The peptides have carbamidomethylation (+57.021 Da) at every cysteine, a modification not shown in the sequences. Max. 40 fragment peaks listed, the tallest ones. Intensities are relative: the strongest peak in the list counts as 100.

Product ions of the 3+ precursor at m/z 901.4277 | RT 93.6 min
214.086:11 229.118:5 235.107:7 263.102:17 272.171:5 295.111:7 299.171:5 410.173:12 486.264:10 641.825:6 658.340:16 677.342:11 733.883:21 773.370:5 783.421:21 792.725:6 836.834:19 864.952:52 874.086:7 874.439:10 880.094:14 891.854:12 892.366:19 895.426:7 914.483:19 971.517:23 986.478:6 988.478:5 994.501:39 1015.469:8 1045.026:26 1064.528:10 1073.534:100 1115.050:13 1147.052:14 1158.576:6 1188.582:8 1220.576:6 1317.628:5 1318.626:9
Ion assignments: y11++ 641.825, y12++ +A 677.342, y13++ +L 733.883, y14++ +V 783.421, y15++ +Y 864.952, y16++ +V 914.483, y17++ +C 994.501, y18++ +T 1045.026, y19++ +G 1073.534, y20++ +M(ox) 1147.052, y21++ +F 1220.576, b2 +FD 263.102, b3 +F 410.173, y19-H2O++ 1064.528, y20-CH4SO++ 1115.050, y21-CH4SO++ 1188.582, a2 235.107, precursor-CH4SO+++ 880.094, precursor-H2O+++ 895.426, internal FM(ox) 295.111
Best match: FDFM(ox)GTCVYVLAQTCGTRPGLHR
Confidence: firm
Modifications: oxidation on M4
Molecular formula: C117H180N34O34S3
Precursor mass error: +1.8 ppm
Cleavages seen: 11 of 22
Species: Homo sapiens
Precursor neutral mass: 2701.261 Da
Residues whose order the peaks leave open: F1-D2, Q13-R23

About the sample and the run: Organism(s): Homo sapiens. Recorded for this sample: material: colon mucosal biopsy (sigmoid colon); clinical group: healthy; treatment: formalin-fixed paraffin-embedded; time: 0 min before stabilization; method: label-free nanoLC-MS/MS, Q Exactive Plus, positive HCD. Digestion enzyme: trypsin. Fragmentation mode: HCD.